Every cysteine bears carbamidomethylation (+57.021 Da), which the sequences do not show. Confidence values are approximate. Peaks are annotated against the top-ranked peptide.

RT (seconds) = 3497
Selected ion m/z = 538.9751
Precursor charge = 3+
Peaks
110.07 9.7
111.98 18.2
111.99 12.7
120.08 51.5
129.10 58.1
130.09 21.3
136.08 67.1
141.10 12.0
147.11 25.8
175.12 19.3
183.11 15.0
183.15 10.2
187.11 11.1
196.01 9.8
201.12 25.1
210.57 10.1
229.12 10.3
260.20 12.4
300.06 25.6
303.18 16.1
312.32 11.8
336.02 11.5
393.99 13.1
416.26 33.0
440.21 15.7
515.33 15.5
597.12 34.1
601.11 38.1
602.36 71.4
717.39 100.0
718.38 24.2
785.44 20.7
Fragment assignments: y1 (175.12), y2 (303.18), y3 (416.26), y4 (515.33), y5 (602.36), y6 (717.39), b7 (785.44)
Potential peptides:
1. IKELDSVIDSVLQR	0.98
Modifications: none
Theoretical neutral mass: 1613.8988 Da
Bond coverage: 7 of 13
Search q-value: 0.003
From protein: Uncharacterized protein (TPE_2770, S5ZRC1)
Location: 256-269
Neutral mass: 1613.903 Da
Stretches of unproven order: I1-V7

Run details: Sample conditions: organism: Treponema pedis; material: cell pellet. Protease used: trypsin. Which instrument? Q Exactive.